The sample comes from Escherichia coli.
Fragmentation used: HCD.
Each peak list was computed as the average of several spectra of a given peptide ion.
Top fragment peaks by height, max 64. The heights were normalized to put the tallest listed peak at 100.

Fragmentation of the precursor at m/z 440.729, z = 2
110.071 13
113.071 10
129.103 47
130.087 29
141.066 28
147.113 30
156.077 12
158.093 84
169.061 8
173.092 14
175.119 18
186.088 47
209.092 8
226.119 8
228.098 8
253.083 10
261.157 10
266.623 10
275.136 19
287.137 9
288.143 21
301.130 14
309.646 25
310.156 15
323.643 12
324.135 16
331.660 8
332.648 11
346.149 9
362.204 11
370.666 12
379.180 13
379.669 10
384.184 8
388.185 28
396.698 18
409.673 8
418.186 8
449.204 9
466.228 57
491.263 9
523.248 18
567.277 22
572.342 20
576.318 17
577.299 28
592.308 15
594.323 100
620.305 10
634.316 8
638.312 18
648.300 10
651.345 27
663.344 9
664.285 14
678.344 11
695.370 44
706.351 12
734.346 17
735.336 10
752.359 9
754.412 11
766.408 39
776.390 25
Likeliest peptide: NATPITNK with a sodium ion in place of a proton (+21.982 Da); the site is not settled (99%)
Protein: Outer membrane porin F (ompF, P02931); Position in protein: 258-265; Taxon: Escherichia coli
Ion assignments:
594.323,y5
158.093,a2
186.088,b2
695.370,y6
766.408,y7
577.299,y5-NH3
576.318,y5-H2O
678.344,y6-NH3
287.137,b3
384.184,b4
169.061,b2-NH3